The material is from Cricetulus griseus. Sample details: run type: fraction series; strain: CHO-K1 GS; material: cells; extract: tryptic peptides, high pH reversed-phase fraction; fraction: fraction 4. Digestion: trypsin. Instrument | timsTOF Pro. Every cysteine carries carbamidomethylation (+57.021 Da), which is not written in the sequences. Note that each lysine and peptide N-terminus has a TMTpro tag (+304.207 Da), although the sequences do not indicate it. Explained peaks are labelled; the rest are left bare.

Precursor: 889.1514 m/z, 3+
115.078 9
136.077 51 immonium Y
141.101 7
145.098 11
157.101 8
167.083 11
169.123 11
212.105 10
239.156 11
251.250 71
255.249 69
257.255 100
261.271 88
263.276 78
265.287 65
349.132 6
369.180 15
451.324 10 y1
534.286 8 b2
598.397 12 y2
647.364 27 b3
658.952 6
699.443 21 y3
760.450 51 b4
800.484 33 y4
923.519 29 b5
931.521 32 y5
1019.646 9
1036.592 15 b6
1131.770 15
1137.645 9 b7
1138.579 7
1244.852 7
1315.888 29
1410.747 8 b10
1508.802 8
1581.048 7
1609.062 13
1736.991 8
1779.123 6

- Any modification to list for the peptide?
  No.

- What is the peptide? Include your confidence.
  DNIIYLTADSPNIMTTFK
Posterior probability: 0.99

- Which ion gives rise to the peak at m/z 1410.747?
  Ion: b10. m/z: 1410.747. Corresponds to the first 10 residues (DNIIYLTADS), charge 1+.

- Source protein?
  PEST proteolytic signal-containing nuclear protein (I79_013801, G3HSH0), residues 290 to 307; number of other genes with the same peptide: 2.

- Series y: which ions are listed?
  y1, y2, y3, y4 and y5.

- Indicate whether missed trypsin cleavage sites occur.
  The peptide contains none.